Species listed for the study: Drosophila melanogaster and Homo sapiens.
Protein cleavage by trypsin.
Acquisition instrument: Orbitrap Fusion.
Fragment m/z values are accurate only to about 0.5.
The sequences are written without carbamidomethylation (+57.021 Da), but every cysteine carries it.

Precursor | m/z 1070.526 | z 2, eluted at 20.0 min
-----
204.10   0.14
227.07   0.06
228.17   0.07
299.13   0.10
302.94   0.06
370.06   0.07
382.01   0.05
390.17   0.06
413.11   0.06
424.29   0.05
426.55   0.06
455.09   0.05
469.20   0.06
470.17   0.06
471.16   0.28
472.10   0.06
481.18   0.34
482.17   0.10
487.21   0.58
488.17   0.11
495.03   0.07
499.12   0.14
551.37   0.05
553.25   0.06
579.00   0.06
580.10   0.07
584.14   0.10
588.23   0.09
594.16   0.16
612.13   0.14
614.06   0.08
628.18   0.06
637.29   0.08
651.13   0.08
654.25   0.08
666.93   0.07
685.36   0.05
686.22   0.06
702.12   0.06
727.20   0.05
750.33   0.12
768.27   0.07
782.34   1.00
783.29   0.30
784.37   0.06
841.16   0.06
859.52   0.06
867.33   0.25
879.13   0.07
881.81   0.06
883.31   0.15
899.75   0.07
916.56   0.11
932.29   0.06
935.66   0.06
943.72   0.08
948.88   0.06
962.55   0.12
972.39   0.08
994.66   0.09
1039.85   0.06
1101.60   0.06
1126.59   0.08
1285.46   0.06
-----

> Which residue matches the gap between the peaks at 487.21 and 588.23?
It works out to 101.02, which fits threonine (T) (residue mass 101.05).

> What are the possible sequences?
GGGGGGGVIGVSCGGQTPPTPSVGK - almost certain, 99%

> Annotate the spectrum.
{"y2": 204.10, "b7-H2O": 382.01, "y4": 390.17, "y5-H2O": 469.20, "a8": 471.16, "b8-H2O": 481.18, "b8-H2O iso1": 482.17, "y5": 487.21, "y5 iso1": 488.17, "b8": 499.12, "a9": 584.14, "y6": 588.23, "b9-H2O": 594.16, "b9": 612.13, "y7": 685.36, "b11-H2O": 750.33, "b11": 768.27, "y8": 782.34, "y8 iso1": 783.29, "y9": 883.31, "y13": 1285.46}

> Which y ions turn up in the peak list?
y2, y4, y5, y6, y7, y8, y9 and y13.

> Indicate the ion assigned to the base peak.
The identity of the m/z 782.34 peak is y8: the last 8 residues (PPTPSVGK), charge 1+.

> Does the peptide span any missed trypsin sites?
There are none.